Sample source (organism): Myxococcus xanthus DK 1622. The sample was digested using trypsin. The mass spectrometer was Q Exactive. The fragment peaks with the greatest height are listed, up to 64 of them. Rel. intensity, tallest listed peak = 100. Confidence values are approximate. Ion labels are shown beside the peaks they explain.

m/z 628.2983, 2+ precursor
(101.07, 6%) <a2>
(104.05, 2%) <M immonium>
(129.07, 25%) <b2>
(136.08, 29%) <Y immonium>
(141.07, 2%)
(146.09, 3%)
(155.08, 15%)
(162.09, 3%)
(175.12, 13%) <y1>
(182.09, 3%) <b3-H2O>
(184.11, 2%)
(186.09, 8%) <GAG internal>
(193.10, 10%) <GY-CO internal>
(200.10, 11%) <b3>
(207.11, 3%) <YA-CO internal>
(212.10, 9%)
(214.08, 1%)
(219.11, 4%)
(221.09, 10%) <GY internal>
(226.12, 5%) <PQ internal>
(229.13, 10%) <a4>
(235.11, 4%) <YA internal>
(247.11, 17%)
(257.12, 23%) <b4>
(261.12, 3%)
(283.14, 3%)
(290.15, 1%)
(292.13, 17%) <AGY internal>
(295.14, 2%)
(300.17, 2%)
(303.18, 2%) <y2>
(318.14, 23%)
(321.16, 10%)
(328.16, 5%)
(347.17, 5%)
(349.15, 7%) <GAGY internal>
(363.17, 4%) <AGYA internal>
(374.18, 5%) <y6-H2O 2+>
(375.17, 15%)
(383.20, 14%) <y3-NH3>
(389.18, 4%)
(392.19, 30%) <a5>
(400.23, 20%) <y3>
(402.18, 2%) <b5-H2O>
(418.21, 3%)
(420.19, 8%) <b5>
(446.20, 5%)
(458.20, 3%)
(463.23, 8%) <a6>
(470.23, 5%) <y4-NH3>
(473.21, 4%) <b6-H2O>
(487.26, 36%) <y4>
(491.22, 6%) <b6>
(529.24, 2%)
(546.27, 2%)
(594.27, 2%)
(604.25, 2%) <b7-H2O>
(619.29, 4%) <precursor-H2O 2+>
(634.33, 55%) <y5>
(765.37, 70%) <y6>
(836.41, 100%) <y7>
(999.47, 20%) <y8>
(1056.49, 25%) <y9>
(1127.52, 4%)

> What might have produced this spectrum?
{"AGAGYAMFSPQR": "99%"}

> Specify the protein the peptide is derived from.
Adventurous gliding motility protein CglE (MXAN_4866, Q1D2U9), residues 145 to 156.

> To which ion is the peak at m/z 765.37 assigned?
Ion: y6. m/z: 765.37. Corresponds to the last 6 residues (MFSPQR), charge 1+.

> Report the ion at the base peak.
At m/z 836.41 the ion is y7, which denotes the last 7 residues (AMFSPQR), charge 1+.